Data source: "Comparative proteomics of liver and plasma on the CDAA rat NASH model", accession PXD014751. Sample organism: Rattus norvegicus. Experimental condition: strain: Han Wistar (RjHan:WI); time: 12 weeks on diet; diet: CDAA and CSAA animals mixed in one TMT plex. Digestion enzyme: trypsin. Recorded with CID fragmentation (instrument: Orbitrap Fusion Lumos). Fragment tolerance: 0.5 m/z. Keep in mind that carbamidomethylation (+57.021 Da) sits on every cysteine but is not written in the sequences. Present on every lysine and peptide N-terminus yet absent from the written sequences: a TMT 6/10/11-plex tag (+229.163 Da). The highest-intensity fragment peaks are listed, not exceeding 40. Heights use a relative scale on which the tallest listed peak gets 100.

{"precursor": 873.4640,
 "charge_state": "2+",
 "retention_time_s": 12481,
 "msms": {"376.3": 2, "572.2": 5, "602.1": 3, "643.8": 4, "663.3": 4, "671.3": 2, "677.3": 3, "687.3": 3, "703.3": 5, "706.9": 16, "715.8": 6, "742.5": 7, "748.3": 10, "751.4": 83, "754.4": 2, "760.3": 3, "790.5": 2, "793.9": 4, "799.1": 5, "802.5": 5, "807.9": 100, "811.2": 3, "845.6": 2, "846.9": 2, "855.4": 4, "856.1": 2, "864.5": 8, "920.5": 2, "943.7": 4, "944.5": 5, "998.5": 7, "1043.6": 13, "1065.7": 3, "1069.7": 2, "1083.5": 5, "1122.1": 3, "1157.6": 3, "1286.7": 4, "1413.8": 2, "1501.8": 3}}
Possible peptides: {"GFDQAPVVNESGAIL": 0.99}
Mods: only the fixed ones
Calculated monoisotopic mass: 1744.9199 Da
Bond coverage: 7 of 14
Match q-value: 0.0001
Source protein: Cystathionine beta-synthase (Cbs, P32232)
Position in protein: 438-452
Specificity: one end was not made by the enzyme
Residues the ladder does not order: G1-Q4, P6-V7, S11-A13
What each peak is: 572.2 y6-NH3 | 677.3 b4 | 703.3 y7 | 748.3 b5 | 802.5 y8 | 864.5 prec-H2O^2 | 944.5 b7 | 998.5 y10 | 1043.6 b8 | 1069.7 y11 | 1157.6 b9 | 1286.7 b10 | 1413.8 b12-NH3 | 1501.8 b13